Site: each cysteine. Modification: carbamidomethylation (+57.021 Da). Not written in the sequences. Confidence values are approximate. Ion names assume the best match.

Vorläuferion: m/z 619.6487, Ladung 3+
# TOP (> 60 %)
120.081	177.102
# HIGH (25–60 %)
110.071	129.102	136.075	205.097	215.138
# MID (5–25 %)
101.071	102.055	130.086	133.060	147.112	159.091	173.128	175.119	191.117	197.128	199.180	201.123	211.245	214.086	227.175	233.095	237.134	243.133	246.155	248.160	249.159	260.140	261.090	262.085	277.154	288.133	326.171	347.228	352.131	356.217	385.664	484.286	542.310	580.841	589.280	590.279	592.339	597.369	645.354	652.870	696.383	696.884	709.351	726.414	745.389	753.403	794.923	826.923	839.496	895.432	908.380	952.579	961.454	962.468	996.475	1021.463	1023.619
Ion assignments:
  147.112 y1
  248.160 y2
  347.228 y3
  484.286 y4
  597.369 y5
  726.414 y6
  839.496 y7
  952.579 y8
  1023.619 y9
  580.841 y10(2+)
  652.870 y12(2+)
  696.383 y13(2+)
  753.403 y14(2+)
  826.923 y15(2+)
  205.097 b2
  352.131 b3
  129.102 y1-18
  130.086 y1-17
  794.923 y15-64(2+)
  288.133 b3-64
  177.102 a2
  173.128 internal-VT-28
  199.180 internal-IL-28
  201.123 internal-VT
  215.138 internal-LE-28
  227.175 internal-IL
  237.134 internal-HV
  243.133 internal-LE
  262.085 internal-M[Oxidation]N
  356.217 internal-ILE
  102.055 imm E
  110.071 imm H
  120.081 imm F
  696.884 y13(2+) M+1
Top hit: GFM[Oxidation]NSSGHAILEIHVTK (prob. 99%)
Calculated mass: 1855.9251 Da; Share of listed intensity explained: 68%; Backbone bonds with an ion: 14 of 16; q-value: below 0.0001; Neutral mass: 1855.924 Da; Stretches of unproven order: G1-F2, S6-G7

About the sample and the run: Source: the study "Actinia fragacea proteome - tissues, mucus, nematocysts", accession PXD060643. The sample is from Actinia fragacea. The sample: material: nematocysts; extract: SDT buffer protein extract, trypsin digest. Peptides were generated by digestion with trypsin. Spectrometer: Q Exactive HF.